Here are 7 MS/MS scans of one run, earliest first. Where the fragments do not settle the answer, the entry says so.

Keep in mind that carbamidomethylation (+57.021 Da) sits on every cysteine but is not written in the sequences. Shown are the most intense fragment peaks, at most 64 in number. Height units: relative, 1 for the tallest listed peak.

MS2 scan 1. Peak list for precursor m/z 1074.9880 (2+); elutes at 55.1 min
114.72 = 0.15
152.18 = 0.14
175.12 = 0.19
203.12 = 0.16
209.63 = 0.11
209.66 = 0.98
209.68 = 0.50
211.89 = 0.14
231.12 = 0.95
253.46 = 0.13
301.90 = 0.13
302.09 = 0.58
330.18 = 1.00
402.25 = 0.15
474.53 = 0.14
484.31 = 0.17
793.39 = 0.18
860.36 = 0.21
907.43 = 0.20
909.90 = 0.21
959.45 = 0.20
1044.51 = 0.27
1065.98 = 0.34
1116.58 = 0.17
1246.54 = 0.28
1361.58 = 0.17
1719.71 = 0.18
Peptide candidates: {"VMVVTEQDSDHNGSTLMER picked at isotope +1": "99%"}
Chemical formula: C86H142N26O34S2
Bonds covered: 9 of 18
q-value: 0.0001
Residues the ladder does not order: V1-M2, T5-Q7, S9-D10, G13-E18
Matched peaks: y1+ 175.12 | a2+ 203.12 | b2+ 231.12 | b3+ 330.18 | y7+ 793.39 | y15++ 860.36 | y8+ 907.43 | y16++ 909.90 | y17++ 959.45 | y9+ 1044.51 | precursor-NH3++ 1065.98 | y11+ 1246.54 | y12+ 1361.58 | y15+ 1719.71

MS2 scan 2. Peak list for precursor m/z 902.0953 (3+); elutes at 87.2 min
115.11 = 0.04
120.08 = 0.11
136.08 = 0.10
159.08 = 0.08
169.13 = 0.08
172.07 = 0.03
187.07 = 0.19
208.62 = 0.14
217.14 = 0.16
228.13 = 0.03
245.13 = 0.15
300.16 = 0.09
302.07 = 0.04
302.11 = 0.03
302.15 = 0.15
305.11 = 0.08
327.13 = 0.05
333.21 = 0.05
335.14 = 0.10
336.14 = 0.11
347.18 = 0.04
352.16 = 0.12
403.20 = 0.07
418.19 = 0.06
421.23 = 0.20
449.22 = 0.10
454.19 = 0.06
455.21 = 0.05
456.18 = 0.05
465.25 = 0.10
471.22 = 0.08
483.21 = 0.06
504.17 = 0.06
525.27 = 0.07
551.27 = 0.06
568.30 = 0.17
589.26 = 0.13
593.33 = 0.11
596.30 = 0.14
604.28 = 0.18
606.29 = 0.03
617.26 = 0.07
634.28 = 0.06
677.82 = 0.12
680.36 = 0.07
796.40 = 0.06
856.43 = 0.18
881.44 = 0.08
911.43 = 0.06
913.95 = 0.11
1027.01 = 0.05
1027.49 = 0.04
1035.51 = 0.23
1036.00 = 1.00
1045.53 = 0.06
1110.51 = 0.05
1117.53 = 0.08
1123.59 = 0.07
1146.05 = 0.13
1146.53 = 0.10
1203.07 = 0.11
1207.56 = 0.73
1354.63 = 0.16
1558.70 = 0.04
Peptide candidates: {"DALNGYPFN(deam)GRPCVVEYASPYSVK": "90%"}
Chemical formula: C122H178N30O38S
Precursor mass error: +0.1 ppm
Bonds covered: 10 of 23
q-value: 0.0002
Residues the ladder does not order: D1-A2, P7-F8, G10-A18, P20-Y21, S22-K24
Matched peaks: immonium F 120.08 | immonium Y 136.08 | a2+ 159.08 | b2+ 187.07 | b3+ 300.16 | y3+ 333.21 | int(NGY) 335.14 | y8-NH3++ 449.22 | b5-NH3+ 454.19 | b5+ 471.22 | y5+ 593.33 | a6+ 606.29 | b6-NH3+ 617.26 | b6+ 634.28 | y6+ 680.36 | y15++ 856.43 | y16++ 913.95 | y18-H2O++ 1027.01 | y18-NH3++ 1027.49 | y18++ 1036.00 | y19++ 1117.53 | y20++ 1146.05 | y21++ 1203.07

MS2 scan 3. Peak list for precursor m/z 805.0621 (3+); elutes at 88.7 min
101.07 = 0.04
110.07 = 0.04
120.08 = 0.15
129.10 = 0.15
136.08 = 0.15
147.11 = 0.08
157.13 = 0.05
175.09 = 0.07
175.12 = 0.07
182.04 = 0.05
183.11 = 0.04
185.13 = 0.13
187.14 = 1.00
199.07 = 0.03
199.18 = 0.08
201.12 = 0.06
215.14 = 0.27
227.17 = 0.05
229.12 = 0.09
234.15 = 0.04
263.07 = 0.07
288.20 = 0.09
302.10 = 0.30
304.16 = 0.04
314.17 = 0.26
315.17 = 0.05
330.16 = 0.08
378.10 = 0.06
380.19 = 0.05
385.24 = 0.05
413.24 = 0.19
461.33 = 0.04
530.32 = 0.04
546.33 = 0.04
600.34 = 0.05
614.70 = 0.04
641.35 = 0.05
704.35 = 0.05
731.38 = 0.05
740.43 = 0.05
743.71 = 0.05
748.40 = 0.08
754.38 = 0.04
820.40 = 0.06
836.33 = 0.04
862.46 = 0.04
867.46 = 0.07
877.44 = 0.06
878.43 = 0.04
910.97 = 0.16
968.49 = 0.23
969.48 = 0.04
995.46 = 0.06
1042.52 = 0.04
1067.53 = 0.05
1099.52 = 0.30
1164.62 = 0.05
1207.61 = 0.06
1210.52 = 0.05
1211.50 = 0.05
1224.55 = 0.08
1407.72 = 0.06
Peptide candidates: {"TLDM(ox)DSGGIVSLSDKEMSIELR picked at isotope +1": "99%"}
Chemical formula: C99H170N26O39S2
Bonds covered: 12 of 21
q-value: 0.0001
Residues the ladder does not order: T1-L2, G7-V10, S11-L12, S13-K15, M17-S18, I19-E20
Matched peaks: y1+ 175.12 | int(SL-H2O) 183.11 | a2+ 187.14 | int(SL) 201.12 | b2+ 215.14 | int(LD) 229.12 | int(DM(ox)) 263.07 | y2+ 288.20 | int(SGGI) 315.17 | b3+ 330.16 | int(DM(ox)D) 378.10 | y4+ 530.32 | y5-NH3+ 600.34 | y12++ 704.35 | y6-NH3+ 731.38 | y6+ 748.40 | y16++ 867.46 | y7+ 877.44 | y17++ 910.97 | y18++ 968.49 | y20++ 1099.52 | y10+ 1207.61 | y12+ 1407.72

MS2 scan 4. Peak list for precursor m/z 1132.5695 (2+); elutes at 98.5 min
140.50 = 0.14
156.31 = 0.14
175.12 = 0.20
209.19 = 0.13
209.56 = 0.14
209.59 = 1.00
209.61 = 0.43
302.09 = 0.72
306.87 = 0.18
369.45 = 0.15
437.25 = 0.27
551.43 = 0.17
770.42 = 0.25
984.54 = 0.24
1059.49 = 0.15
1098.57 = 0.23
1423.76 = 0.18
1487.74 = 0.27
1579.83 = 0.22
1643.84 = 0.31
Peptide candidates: {"LSN(deam)AAYGVEM(ox)LNTIGYIYVR": "60%", "LSNAAYGVEM(ox)LNTIGYIYVR picked at isotope +1": "30%"}
Either deamidation, or the instrument picked a heavier isotope.
Matched peaks, taking the likeliest candidate: y1+ 175.12 | y3+ 437.25 | y6+ 770.42 | y8+ 984.54 | y12-CH4SO+ 1423.76 | y12+ 1487.74 | y14+ 1643.84

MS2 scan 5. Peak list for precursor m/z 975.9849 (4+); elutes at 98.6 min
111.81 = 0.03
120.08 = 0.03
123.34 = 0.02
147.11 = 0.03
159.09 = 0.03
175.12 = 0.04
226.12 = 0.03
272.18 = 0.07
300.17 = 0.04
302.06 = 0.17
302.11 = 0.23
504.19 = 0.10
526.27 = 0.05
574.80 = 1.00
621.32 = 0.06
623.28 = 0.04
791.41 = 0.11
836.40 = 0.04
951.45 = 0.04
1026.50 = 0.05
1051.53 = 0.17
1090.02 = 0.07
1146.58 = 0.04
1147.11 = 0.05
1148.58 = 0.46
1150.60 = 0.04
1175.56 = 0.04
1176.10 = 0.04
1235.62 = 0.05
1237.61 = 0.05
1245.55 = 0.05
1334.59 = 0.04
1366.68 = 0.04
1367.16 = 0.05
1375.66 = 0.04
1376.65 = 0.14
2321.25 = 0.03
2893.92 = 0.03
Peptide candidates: {"DKAYAQIHLDDMTVHQALQLGQDASPPYGIFNGQR picked at isotope +3": "60%", "anything else": "40%"}
Matched peaks: immonium F 120.08 | y1+ 175.12 | b2-H2O+ 226.12 | y9++ 526.27 | y10++ 574.80 | y5+ 621.32 | y7+ 791.41 | y9+ 1051.53 | b19++ 1090.02 | b20++ 1146.58 | y10+ 1148.58 | y11+ 1235.62 | b25-H2O++ 1366.68 | b25-NH3++ 1367.16 | b25++ 1375.66

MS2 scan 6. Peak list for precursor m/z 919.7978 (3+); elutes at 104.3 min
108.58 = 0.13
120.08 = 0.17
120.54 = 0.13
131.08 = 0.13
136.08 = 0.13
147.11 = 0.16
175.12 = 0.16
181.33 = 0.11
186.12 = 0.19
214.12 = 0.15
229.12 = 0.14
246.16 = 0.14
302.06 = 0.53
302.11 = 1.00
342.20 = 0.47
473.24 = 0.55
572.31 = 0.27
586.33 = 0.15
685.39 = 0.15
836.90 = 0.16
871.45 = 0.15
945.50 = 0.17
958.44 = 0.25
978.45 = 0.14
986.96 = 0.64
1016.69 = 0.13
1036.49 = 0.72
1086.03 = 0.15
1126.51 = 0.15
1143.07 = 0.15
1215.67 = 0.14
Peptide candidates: {"IDLMLVVGGWNSSNTSHLQEISEAR picked at isotope +1": "90%"}
Chemical formula: C118H190N34O40S
Bonds covered: 11 of 24
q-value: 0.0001
Residues the ladder does not order: I1-D2, G9-W10, N11-H17, L18-E23
Matched peaks: y1+ 175.12 | int(VGG) 214.12 | b2+ 229.12 | y2+ 246.16 | b3+ 342.20 | b4+ 473.24 | b5+ 586.33 | b6+ 685.39 | y15++ 836.90 | y8+ 945.50 | y17++ 958.44 | y18-NH3++ 978.45 | y18++ 986.96 | y19++ 1036.49 | y20++ 1086.03

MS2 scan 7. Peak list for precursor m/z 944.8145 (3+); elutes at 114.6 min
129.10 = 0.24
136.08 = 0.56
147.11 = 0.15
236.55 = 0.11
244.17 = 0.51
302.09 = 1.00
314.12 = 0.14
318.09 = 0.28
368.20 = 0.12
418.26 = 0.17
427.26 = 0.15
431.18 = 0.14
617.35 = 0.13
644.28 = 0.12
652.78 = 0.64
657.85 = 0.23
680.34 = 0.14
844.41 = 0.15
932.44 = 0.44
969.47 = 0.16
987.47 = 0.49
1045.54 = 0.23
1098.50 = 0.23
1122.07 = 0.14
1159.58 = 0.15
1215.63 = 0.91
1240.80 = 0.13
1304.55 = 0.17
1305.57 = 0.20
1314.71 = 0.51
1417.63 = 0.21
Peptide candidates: {"EAMEKGELVSDDLVVGIIDEAMNKPK picked at isotope +2": "90%"}
Chemical formula: C121H204N30O43S2
Bonds covered: 10 of 25
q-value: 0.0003
Residues the ladder does not order: E1-V9, S10-D12, G16-I17, D19-A21, M22-K24
Matched peaks: y1-H2O+ 129.10 | y1+ 147.11 | y2+ 244.17 | b3-H2O+ 314.12 | int(SDD) 318.09 | int(DLVV) 427.26 | y5+ 617.35 | b12-NH3++ 644.28 | b12++ 652.78 | y12++ 657.85 | y8+ 932.44 | b9-H2O+ 969.47 | b9+ 987.47 | y9+ 1045.54 | y11+ 1215.63 | b12+ 1304.55 | y12+ 1314.71 | b13+ 1417.63

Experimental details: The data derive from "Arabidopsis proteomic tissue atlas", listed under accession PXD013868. The sample was taken from Arabidopsis thaliana. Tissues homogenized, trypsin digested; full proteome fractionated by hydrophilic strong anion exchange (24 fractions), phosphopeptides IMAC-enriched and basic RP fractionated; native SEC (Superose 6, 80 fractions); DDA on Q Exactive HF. Recorded for this sample: strain: Columbia-0; genotype: wild type. The peptides come from proteins digested with trypsin. Recorded with HCD fragmentation (instrument: Q Exactive HF).